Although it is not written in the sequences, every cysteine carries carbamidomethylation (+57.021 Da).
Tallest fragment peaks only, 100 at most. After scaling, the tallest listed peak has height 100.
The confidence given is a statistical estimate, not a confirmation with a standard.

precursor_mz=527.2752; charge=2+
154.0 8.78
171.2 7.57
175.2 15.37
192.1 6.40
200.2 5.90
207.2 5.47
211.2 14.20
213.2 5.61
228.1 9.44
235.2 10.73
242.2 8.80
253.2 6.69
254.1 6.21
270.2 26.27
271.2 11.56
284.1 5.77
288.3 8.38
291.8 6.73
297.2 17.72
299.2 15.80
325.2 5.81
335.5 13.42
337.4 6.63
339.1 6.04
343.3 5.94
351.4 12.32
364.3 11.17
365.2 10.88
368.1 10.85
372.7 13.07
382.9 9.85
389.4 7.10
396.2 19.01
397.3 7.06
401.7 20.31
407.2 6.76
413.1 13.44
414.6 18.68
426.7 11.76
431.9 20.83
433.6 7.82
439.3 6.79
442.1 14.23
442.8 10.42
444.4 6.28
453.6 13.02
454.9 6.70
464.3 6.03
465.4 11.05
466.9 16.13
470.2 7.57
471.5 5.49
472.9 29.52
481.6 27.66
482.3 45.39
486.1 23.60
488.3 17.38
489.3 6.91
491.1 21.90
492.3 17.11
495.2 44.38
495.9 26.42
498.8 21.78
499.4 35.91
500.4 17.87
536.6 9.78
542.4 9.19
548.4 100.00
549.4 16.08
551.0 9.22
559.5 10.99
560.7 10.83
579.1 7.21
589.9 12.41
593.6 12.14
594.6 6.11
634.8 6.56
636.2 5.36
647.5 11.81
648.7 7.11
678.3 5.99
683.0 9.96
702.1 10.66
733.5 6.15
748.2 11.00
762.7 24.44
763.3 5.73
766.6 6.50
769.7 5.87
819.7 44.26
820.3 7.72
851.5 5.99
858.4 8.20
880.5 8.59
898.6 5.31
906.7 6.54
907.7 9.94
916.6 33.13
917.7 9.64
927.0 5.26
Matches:
1) M(ox)SGDVFIIR - confident, 99%
Modifications: oxidation on M1
Backbone bonds with an ion: 7 of 8
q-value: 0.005
Protein match: Uncharacterized protein (MXAN_6641, Q1CXW5)
Precursor neutral mass: 1052.536 Da
Order not fixed by the main ion series: F6-I7
Peak annotations: y1 (175.2) | a2 (207.2) | b2 (235.2) | y2 (288.3) | b4-H2O (389.4) | b4 (407.2) | b5-H2O (488.3) | b5-H2O M+1 (489.3) | y4 (548.4) | y4 M+1 (549.4) | y5 (647.5) | y6 (762.7) | b7 (766.6) | y7 (819.7) | y8 (906.7)

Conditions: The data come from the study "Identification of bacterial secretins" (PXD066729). The peptides come from proteins digested with trypsin. The peptide ions were fragmented by CID; the mass spectrometer was LTQ Orbitrap Elite. Fragment masses are of low resolution, good to about 0.5 m/z.